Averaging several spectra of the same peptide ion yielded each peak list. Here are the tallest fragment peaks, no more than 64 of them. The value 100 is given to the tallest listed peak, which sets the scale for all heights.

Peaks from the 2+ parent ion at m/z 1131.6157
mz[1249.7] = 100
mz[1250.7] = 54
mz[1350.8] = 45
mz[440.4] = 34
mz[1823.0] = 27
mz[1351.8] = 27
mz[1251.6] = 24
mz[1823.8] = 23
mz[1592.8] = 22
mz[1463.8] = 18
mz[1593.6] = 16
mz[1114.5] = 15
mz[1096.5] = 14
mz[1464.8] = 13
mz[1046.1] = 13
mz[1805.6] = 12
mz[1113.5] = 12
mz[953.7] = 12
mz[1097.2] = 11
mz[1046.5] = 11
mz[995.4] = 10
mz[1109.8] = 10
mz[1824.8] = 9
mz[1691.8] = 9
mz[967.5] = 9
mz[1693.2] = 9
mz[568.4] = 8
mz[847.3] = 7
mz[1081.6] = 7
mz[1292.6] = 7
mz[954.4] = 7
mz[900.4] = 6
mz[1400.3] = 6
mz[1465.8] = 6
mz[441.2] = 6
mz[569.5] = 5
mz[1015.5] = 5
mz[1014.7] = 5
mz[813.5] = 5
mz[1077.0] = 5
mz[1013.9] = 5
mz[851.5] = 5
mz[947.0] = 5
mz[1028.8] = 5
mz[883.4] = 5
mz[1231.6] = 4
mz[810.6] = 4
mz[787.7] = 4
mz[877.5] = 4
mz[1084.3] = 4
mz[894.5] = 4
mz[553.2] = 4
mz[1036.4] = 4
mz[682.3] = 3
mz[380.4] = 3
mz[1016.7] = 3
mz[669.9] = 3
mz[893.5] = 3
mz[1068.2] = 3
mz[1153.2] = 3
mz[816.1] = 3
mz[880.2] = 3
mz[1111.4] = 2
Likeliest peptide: GDALTLVELTPAQHFTKPPAR
Confidence: 0.99
Modified residues: none | Share of listed intensity explained: 60% | Bond coverage: 8 of 20 | Taxon: Escherichia coli | Order not fixed by the main ion series: G1-L6, P11-A12, Q13-T16, P18-R21
Fragment annotation: 440.4 = y4 | 568.4 = y5 | 1081.6 = y9 | 1249.7 = y11 | 1350.8 = y12 | 1463.8 = y13 | 1592.8 = y14 | 1691.8 = y15 | 1823.0 = b17 | 1231.6 = y11-H2O | 553.2 = b6-H2O | 894.5 = b9-H2O | 995.4 = b10-H2O | 1292.6 = b13-NH3 | 953.7 = y8 or y17^2+ | 441.2 = y4 isotope | 1250.7 = y11 isotope | 1351.8 = y12 isotope | 1464.8 = y13 isotope | 1823.8 = b17 isotope

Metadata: Origin (species): Escherichia coli. How were the ions fragmented? By CID. Fragments were measured at unit resolution, so match them within 0.5 m/z.